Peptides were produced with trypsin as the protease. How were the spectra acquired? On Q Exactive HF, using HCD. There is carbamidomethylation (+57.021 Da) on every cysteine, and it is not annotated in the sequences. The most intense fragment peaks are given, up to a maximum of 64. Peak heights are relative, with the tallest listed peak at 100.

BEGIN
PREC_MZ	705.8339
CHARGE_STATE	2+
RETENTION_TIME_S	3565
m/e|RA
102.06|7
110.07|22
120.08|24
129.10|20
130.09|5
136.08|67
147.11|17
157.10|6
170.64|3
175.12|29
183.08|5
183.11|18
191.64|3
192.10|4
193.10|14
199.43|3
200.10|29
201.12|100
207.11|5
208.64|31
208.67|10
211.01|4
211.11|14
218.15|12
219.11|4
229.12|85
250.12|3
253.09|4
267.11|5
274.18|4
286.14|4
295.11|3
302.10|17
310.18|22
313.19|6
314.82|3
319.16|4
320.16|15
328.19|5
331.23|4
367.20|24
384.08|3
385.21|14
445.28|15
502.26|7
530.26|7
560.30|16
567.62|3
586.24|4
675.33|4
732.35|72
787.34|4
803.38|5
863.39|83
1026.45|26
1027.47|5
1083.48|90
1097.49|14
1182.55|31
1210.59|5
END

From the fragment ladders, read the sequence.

Precursor: m/z 705.8339; charge: 2+; neutral mass: 1409.653 Da.

The y series is read from the C-terminus and starts from water plus a proton (19.018):
y1 147.11: +128.09 = K
y2 218.15: +71.04 = A
y3 331.23: +113.08 = L/I
y4 445.28: +114.05 = N
y5 560.30: +115.02 = D
y6 675.33: +115.03 = D
y7 732.35: +57.02 = G
y8 863.39: +131.04 = M
y9 1026.45: +163.06 = Y
y10 1083.48: +57.03 = G
y11 1182.55: +99.07 = V
From the final y ion to the whole peptide (MH+): 228.11 = a gap that may be D + L/I, or E + V, or M + P (this step gives no order)

b series | from N-terminus | start H+ (1.007):
b2 229.12: +228.11 = a gap that may be D + L/I, or E + V, or M + P (this step gives no order)
b3 328.19: +99.07 = V
b4 385.21: +57.02 = G

Combined: [228.11 Da]VGYMGDDNLAK. These steps give only the mass of each gap. L stands for leucine or isoleucine, which have the same mass.

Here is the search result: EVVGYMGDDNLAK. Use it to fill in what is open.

EV weighs 228.111, for the gap of 228.11.
Peptide mass: 1409.650 Da (calculated).

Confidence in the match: near certain
Peak labels: 102.06 -> a1; 129.10 -> y1-H2O; 130.09 -> y1-NH3; 136.08 -> imm. Y; 147.11 -> y1; 157.10 -> VG internal; 201.12 -> a2; 211.11 -> b2-H2O; 218.15 -> y2; 229.12 -> b2; 267.11 -> YM-CO internal; 295.11 -> YM internal; 310.18 -> b3-H2O; 320.16 -> VGY internal; 328.19 -> b3; 331.23 -> y3; 367.20 -> b4-H2O; 385.21 -> b4; 445.28 -> y4; 530.26 -> b5-H2O; 560.30 -> y5; 675.33 -> y6; 732.35 -> y7; 863.39 -> y8; 1026.45 -> y9; 1083.48 -> y10; 1182.55 -> y11